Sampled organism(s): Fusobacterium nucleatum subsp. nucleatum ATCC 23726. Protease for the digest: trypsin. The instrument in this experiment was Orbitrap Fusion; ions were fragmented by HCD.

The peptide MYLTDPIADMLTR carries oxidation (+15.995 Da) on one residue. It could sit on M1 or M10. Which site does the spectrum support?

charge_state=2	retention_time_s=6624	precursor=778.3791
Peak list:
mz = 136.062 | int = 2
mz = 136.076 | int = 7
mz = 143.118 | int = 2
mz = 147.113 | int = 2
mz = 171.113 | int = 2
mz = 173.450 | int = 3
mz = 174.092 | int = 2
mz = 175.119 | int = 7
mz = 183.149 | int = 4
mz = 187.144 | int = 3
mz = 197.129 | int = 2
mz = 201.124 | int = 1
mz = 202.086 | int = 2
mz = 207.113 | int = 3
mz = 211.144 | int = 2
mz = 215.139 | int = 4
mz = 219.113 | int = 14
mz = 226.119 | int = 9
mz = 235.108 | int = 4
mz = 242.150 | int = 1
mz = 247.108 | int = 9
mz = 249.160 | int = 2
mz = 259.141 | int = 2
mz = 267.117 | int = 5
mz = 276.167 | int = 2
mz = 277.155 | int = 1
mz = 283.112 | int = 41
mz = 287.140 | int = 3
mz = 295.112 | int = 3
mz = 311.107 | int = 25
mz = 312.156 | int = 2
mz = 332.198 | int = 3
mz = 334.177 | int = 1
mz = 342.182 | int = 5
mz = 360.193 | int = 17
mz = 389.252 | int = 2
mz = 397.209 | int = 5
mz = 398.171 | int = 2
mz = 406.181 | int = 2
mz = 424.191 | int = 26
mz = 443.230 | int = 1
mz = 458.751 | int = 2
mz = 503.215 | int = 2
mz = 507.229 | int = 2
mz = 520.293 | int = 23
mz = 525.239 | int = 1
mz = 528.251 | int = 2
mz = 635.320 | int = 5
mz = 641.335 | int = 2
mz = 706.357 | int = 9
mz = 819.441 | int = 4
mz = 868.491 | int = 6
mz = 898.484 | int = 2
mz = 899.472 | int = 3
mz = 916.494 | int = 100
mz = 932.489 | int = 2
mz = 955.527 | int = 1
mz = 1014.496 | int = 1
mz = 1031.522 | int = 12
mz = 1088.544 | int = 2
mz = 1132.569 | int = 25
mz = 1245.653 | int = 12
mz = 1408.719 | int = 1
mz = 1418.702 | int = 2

It sits on M1: M[Oxidation]YLTDPIADMLTR. Putting the modification on M1 matches b2+ at 311.107, b3+ at 424.191 and y8+ at 916.494; putting it on M10 does not.

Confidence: confident
Peak identities: 175.119 = y1+; 276.167 = y2+; 389.252 = y3+; 520.293 = y4+; 635.320 = y5+; 706.357 = y6+; 819.441 = y7+; 916.494 = y8+; 458.751 = y8++; 1031.522 = y9+; 1132.569 = y10+; 1245.653 = y11+; 1408.719 = y12+; 311.107 = b2+; 424.191 = b3+; 525.239 = b4+; 259.141 = y2-NH3+; 898.484 = y8-H2O+; 899.472 = y8-NH3+; 1014.496 = y9-NH3+; 247.108 = b2-CH4SO+; 360.193 = b3-CH4SO+; 406.181 = b3-H2O+; 507.229 = b4-H2O+; 283.112 = a2+; 183.149 = int. PI-CO; 187.144 = int. LT-CO; 197.129 = int. LT-H2O; 211.144 = int. PI; 215.139 = int. LT; 249.160 = int. YL-CO; 277.155 = int. YL; 397.209 = int. DPIA; 528.251 = int. PIADM; 641.335 = int. PIADML; 136.076 = Y immonium